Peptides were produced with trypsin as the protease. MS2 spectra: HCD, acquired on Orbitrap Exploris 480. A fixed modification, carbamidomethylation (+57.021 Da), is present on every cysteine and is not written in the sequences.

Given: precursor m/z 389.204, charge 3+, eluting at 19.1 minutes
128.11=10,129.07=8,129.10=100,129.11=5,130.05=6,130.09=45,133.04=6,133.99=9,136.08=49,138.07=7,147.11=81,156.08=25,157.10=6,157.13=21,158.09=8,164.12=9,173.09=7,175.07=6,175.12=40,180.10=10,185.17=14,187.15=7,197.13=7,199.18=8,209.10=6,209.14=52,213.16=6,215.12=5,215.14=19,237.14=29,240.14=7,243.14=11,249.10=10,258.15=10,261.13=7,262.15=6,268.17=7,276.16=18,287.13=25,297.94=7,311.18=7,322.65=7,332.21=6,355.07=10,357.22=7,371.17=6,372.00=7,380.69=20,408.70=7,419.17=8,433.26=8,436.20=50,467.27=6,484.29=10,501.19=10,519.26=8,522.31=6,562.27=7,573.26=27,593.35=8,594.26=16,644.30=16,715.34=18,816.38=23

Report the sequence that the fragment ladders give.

Precursor m/z = 389.204, charge = 3+, neutral mass = 1164.590 Da.

y ions, from the C-terminus, starting at water plus a proton (19.018):
y1 175.12: +156.10 = R
y3 436.20: +261.08 = a gap (could be C(+57.02) + T, or M(+15.99) + N, in either order)
y4 573.26: +137.06 = H
y5 644.30: +71.04 = A
y6 715.34: +71.04 = A
y7 816.38: +101.04 = T
Subtract the last y ion from the whole peptide (MH+): 349.22 = an unassigned stretch

The b ions, taken from the N-terminus, build up from a proton (1.007):
b2 237.14: +236.13 = a gap (could be H + V, in either order)
b? 522.31: +285.17 = an unassigned stretch
b? 593.35: +71.04 = A

b 237.14 plus y 816.38 differs from the neutral mass plus two protons by 113.08 = L/I

These steps get as far as {236.13}LTAAH{261.08}R, leaving the gaps open. Each L may be isoleucine.

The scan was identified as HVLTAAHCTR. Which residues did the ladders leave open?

- HV: calculated 236.127, observed 236.13
- C(+57.02)T: calculated 261.078, observed 261.08
Total: 1164.582 Da calculated, 1164.590 Da from the precursor.

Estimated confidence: 0.99
What each peak is:
- R immonium, 129.11
- C(cam) immonium, 133.04
- y1-NH3, 158.09
- y1, 175.12
- a2, 209.14
- b2, 237.14
- y4(2+), 287.13
- y5(2+), 322.65
- b3-H2O, 332.21
- int. LTAA, 357.22
- y7(2+), 408.70
- y3-NH3, 419.17
- b4-H2O, 433.26
- y3, 436.20
- b5, 522.31
- y4, 573.26
- b6, 593.35
- y5, 644.30
- y6, 715.34
- y7, 816.38